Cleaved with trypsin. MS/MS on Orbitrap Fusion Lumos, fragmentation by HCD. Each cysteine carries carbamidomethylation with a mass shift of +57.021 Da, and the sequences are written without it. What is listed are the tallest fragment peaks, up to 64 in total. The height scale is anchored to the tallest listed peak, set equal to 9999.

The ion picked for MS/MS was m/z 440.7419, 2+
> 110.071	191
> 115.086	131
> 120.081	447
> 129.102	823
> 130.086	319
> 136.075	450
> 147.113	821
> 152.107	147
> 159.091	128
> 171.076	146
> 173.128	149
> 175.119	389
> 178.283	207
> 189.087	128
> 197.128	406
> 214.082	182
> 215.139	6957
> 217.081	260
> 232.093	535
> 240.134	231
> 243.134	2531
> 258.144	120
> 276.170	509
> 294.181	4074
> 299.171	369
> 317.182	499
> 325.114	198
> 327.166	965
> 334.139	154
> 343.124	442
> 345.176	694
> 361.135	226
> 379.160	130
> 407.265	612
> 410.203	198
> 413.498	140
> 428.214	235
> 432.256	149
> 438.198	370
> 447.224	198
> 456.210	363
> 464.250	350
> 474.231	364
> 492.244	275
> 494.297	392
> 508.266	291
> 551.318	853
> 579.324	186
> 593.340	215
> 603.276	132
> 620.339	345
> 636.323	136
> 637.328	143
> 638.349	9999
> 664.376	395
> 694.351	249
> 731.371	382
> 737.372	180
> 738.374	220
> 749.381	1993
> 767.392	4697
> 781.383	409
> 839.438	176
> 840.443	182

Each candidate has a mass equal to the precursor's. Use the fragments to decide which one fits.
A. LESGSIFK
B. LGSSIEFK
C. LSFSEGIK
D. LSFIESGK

Answer: A, LESGSIFK. Matched b and y ions stand at 8 for A, 5 for B, 2 for C and 2 for D.

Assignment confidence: very strong
Annotated peaks: {"120.081": "immonium F", "129.102": "y1-H2O", "130.086": "y1-NH3", "147.113": "y1", "189.087": "int. ES-CO", "214.082": "int. SGS-H2O", "215.139": "a2", "217.081": "int. ES", "232.093": "int. SGS", "240.134": "int. GSI-H2O", "243.134": "b2", "258.144": "int. GSI", "276.170": "y2-H2O", "294.181": "y2", "345.176": "int. SGSI", "361.135": "int. ESGS", "407.265": "y3", "456.210": "b5-H2O", "494.297": "y4", "551.318": "y5", "620.339": "y6-H2O", "638.349": "y6", "749.381": "y7-H2O", "767.392": "y7"}